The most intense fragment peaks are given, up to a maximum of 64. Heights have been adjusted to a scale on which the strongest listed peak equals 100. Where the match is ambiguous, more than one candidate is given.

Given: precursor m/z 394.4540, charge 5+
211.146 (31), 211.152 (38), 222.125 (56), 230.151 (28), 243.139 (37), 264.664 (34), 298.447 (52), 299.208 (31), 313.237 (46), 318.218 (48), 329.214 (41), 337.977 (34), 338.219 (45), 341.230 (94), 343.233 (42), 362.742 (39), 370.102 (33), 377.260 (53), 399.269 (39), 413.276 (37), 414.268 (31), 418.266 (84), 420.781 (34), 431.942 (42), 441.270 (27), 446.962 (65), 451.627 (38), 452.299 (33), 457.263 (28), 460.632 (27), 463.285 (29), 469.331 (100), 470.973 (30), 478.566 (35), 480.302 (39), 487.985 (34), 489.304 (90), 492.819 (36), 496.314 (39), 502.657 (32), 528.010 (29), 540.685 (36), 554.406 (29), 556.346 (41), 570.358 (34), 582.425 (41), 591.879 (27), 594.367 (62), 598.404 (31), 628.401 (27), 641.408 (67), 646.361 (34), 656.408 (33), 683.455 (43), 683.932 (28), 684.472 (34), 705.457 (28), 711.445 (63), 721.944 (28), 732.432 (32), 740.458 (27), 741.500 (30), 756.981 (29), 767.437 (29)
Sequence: RIAKLEKAKAKELATKLG (90%)
Modifications: none
Formula: C88H162N26O24
Precursor error: +4.1 ppm
Explained intensity: 31%
Bonds covered: 7 of 17
From protein: Large ribosomal subunit protein eL8 (Rpl7a, P12970)
Position in protein: 249-266
Measured neutral mass: 1967.234 Da
Order taken from the database: R1-A3, L5-E6, K7-K11, T15-G18
Assigned peaks:
299.208  y3-H2O
313.237  a3
341.230  b3
343.233  internal-TKL
399.269  internal-KAKA
413.276  b11+++
418.266  y4
452.299  b4-NH3
469.331  b4
489.304  y5
492.819  precursor++++
556.346  y11-H2O++
683.455  a6
683.932  b12++
711.445  b6

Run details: The biological material was derived from Mus musculus. The sample: material: liver; extract: endogenous peptide extract. Protease treatment was omitted before the peptides were measured. Instrument of acquisition: timsTOF HT.